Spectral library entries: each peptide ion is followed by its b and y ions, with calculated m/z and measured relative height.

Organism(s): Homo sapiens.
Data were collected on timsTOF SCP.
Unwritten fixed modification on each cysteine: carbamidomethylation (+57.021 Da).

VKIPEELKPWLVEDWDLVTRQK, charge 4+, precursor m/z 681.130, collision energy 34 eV
341.25 53 b3
431.27 49 y3
523.29 59 y8 2+
532.32 42 y4
567.35 39 b5
580.81 88 y9 2+
631.39 61 y5
696.39 48 b6
744.47 41 y6
751.40 53 y12 2+
838.97 100 b14 2+
844.44 68 y13 2+
859.50 33 y7
892.97 64 y14 2+
957.02 56 y15 2+
989.52 42 b16 2+
1142.60 51 y18 2+
1160.61 47 y9
1289.65 16 y10

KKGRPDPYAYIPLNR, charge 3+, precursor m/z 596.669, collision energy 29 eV
341.70 73 b6 2+
471.76 35 b8 2+
499.30 100 y4
507.28 45 b9 2+
553.80 45 y9 2+
588.81 30 b10 2+
612.38 30 y5
645.35 49 b11 2+
682.40 31 b6
766.40 54 y13 2+
775.45 34 y6
830.45 42 y14 2+
846.48 34 y7
1106.60 15 y9
1176.62 20 b10

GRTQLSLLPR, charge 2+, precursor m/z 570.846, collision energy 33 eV
272.17 24 y2
385.26 20 y3
498.34 10 y4
556.32 100 b5
585.37 63 y5
698.46 48 y6
756.44 71 b7
826.51 14 y7
869.52 63 b8
927.56 51 y8
966.57 12 b9

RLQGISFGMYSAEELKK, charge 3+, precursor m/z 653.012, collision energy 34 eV
388.29 44 y3
430.24 100 b8 2+
455.27 49 b4
517.33 44 y4
568.36 55 b5
577.29 27 b10 2+
646.38 51 y5
655.39 46 b6
717.41 14 y6
804.45 48 y7
859.48 50 b8
967.51 40 y8

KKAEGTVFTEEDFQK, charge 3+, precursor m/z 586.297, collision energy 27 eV
257.20 51 b2
308.18 70 b6 2+
328.23 40 b3
357.71 72 b7 2+
398.18 63 y6 2+
422.24 42 y3
448.70 65 y7 2+
457.28 38 b4
481.77 66 b9 2+
514.30 54 b5
522.24 53 y8 2+
537.27 59 y4
546.29 40 b10 2+
610.81 62 b11 2+
615.35 58 b6
666.31 55 y5
668.33 61 b12 2+
714.41 33 b7
795.35 100 y6
805.89 41 b14 2+
861.48 44 b8
896.40 64 y7
962.53 54 b9
1043.47 44 y8

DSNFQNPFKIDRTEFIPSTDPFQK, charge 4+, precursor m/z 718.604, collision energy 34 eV
422.24 37 y3
519.29 37 y4
592.24 35 b5
706.28 35 b6
822.40 39 y7
846.90 82 b14 2+
919.45 43 y8
920.44 71 b15 2+
976.98 100 b16 2+
1363.15 6 b23 2+

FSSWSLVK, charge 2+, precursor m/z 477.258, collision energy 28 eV
246.18 48 y2
359.27 53 y3
446.30 48 y4
595.25 45 b5
632.38 44 y5
719.41 66 y6
806.44 100 y7
807.40 36 b7